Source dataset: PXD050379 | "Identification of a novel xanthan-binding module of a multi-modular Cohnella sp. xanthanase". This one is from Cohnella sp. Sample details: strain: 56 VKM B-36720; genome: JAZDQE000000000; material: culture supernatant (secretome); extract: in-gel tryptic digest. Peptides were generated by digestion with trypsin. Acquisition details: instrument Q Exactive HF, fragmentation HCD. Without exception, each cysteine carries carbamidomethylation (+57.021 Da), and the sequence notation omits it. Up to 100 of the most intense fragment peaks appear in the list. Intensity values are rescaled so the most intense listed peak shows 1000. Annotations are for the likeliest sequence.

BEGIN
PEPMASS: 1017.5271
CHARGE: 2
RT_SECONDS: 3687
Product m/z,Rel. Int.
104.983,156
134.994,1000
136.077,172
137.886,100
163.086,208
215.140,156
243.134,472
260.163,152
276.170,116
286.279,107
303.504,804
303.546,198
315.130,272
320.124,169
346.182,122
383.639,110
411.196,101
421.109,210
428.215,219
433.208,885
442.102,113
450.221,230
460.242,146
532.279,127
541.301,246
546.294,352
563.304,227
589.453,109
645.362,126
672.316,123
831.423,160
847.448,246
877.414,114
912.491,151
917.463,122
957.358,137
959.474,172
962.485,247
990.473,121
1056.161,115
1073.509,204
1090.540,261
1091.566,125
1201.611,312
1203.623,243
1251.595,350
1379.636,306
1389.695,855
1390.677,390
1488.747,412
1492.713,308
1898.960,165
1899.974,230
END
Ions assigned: 433.208 = b3, 1389.695 = y13, 243.134 = b2, 1488.747 = y14, 546.294 = b4, 1090.540 = y10, 962.485 = y9, 847.448 = y8, 1203.623 = y11, 450.221 = y4, 563.304 = y5, 428.215 = internal GELQ, 1073.509 = y10-NH3, 831.423 = b7, 215.140 = a2, 532.279 = internal EW[+3.9949]IV, 645.362 = b5
First choice: IEW[+3.9949]IVGELQDGNILSDTK - 0.90
PTMs: oxidation to kynurenine on W3 | Elemental formula: C89H144N22O32 | Monoisotopic mass: 2033.0317 Da | Explained intensity: 41% | Bond coverage: 10 of 17 | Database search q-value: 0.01 | Protein: Fe-S cluster assembly protein SufD (sufD, A0ABT6TEN9) | Precursor neutral mass: 2033.040 Da | Order not fixed by the main ion series: I1-E2, G6-E7, G11-I13, S15-K18